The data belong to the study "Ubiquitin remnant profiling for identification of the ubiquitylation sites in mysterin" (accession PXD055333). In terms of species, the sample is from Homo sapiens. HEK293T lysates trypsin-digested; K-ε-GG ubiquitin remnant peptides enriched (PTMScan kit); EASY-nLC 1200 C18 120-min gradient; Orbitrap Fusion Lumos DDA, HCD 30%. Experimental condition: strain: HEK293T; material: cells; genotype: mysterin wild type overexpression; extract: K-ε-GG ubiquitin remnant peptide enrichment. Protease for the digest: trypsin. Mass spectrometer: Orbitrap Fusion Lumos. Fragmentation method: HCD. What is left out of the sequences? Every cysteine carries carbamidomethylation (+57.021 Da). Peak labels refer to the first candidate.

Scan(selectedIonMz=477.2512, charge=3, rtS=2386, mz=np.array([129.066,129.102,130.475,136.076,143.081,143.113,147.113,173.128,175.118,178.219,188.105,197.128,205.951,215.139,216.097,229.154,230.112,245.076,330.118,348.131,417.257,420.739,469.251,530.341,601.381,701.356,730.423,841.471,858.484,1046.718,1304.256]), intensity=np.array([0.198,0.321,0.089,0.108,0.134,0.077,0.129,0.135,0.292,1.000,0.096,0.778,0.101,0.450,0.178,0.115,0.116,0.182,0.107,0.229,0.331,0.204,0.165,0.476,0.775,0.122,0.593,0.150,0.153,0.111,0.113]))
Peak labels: y1 +R at 175.118, y2 +K[GG] at 417.257, y3 +L at 530.341, y4 +A at 601.381, y5 +E at 730.423, y6 +Q at 858.484, y6-H2O++ at 420.739, a2 at 215.139, int NT-CO at 188.105, int NT at 216.097
Interpretation: EINTNQEALK[GG]R [high]
Modifications: a diglycine remnant of ubiquitin on K10
Chemical formula: C58H100N20O22
Calculated monoisotopic mass: 1428.7321 Da
Error: -0.2 ppm
Intensity explained: 44%
Bonds covered: 6 of 10
Observed mass: 1428.732 Da